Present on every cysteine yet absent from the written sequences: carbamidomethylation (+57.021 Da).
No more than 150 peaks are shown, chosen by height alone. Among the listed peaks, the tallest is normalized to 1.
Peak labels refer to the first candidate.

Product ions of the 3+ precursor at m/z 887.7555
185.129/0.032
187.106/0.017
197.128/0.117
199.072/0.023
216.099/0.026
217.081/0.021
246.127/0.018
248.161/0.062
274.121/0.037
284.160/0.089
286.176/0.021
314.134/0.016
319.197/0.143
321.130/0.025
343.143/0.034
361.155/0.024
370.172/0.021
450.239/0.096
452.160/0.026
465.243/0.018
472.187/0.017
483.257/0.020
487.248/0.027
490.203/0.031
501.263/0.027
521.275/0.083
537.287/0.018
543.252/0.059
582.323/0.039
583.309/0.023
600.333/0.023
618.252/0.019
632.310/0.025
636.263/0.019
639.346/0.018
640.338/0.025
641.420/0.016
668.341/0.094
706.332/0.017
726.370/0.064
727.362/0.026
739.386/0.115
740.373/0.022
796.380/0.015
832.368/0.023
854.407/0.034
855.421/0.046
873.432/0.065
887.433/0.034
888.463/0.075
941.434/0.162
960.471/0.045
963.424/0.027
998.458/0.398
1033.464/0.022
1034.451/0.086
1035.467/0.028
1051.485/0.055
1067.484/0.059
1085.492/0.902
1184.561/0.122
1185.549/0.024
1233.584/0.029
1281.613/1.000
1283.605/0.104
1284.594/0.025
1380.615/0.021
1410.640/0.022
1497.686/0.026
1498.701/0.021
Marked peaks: 185.129 -> b_2; 187.106 -> internal VS; 197.128 -> internal PV; 199.072 -> internal SE-H2O; 216.099 -> internal TN; 217.081 -> internal SE; 246.127 -> internal CL-CO; 248.161 -> y_2; 274.121 -> internal CL; 284.160 -> internal PVS; 286.176 -> b_3; 314.134 -> internal SEP; 319.197 -> y_3; 343.143 -> internal CLS-H2O; 361.155 -> internal CLS; 450.239 -> y_4; 452.160 -> internal GSFC; 483.257 -> b_5-H2O; 501.263 -> b_5; 521.275 -> y_5; 543.252 -> y_11 2+; 582.323 -> b_6-H2O; 583.309 -> b_6-NH3; 600.333 -> b_6; 632.310 -> y_13-H2O 2+; 639.346 -> b_7-H2O; 640.338 -> b_7-NH3; 668.341 -> y_6; 726.370 -> b_8-H2O; 727.362 -> b_8-NH3; 739.386 -> y_7; 854.407 -> y_8; 941.434 -> y_9; 998.458 -> y_10; 1033.464 -> b_10-H2O; 1034.451 -> b_10-NH3; 1051.485 -> b_10; 1067.484 -> y_11-H2O; 1085.492 -> y_11; 1184.561 -> y_12; 1233.584 -> b_12-H2O; 1281.613 -> y_13; 1410.640 -> y_14; 1497.686 -> y_15; 1498.701 -> y_15 iso1
Rank 1: LATNTVGSFCLSEPVSGSDAFAMATK
Match probability: 0.99
PTMs: only the fixed ones
Chemical formula: C114H181N29O40S2
Mass error: -0.6 ppm
Matched intensity: 85%
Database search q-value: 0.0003
Order not shown by the fragments: L1-A2, N4-T5, G7-C10, T25-K26

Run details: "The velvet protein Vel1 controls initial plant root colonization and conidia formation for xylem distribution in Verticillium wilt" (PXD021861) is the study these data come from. organism=Verticillium dahliae JR2. The sample: strain: JR2; material: mycelium; medium: potato dextrose medium; time: 72 h growth; extract: GFP-Trap affinity pull-down. Enzyme used for proteolysis: trypsin. The mass spectrometer was Q Exactive HF. Peaks come from MaxQuant's processed lists, in which most multiply charged fragments are given as 1+.